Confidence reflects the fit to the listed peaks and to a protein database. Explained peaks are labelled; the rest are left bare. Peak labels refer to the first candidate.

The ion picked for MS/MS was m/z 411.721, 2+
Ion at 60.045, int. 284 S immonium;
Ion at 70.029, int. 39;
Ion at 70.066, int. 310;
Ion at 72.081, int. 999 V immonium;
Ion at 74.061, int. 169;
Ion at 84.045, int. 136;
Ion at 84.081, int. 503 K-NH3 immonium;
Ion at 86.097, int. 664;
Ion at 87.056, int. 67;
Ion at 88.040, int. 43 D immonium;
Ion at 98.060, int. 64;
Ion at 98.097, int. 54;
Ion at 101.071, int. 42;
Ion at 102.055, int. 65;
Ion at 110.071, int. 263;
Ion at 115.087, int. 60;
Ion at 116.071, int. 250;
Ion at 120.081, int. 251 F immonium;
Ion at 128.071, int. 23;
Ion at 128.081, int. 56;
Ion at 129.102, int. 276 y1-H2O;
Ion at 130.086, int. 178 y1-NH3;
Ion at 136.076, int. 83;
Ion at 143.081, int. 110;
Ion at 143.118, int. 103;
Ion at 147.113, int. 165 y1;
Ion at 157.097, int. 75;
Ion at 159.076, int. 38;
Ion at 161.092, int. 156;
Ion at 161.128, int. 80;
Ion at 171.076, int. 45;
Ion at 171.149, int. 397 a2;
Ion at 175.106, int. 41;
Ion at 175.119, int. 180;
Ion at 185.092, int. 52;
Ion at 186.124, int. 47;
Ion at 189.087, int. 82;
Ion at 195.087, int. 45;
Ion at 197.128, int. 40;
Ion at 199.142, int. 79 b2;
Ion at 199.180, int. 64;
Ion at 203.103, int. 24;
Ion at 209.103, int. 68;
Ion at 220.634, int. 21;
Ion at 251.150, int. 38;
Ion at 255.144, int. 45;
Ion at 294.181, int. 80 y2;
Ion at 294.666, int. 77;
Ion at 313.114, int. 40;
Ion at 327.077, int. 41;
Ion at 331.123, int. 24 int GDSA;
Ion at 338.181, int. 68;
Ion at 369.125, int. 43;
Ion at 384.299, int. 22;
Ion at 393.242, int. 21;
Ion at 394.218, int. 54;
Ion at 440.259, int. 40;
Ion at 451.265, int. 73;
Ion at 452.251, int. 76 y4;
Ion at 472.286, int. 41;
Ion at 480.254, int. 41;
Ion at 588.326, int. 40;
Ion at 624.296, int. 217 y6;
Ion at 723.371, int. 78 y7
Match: VVGDSAFK
Estimated confidence: secure, 98%
Mods: none | Molecular formula: C37H59N9O12 | Backbone bonds with an ion: 5 of 7 | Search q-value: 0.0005 | Protein match: ATP-dependent RNA helicase DBP7 (DBP7, P36120) | Residues: 647-654 | Species: Saccharomyces cerevisiae | Observed mass: 821.427 Da

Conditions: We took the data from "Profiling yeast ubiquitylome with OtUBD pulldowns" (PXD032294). The sample comes from Saccharomyces cerevisiae. The digest was prepared with trypsin. Instrument = Q Exactive.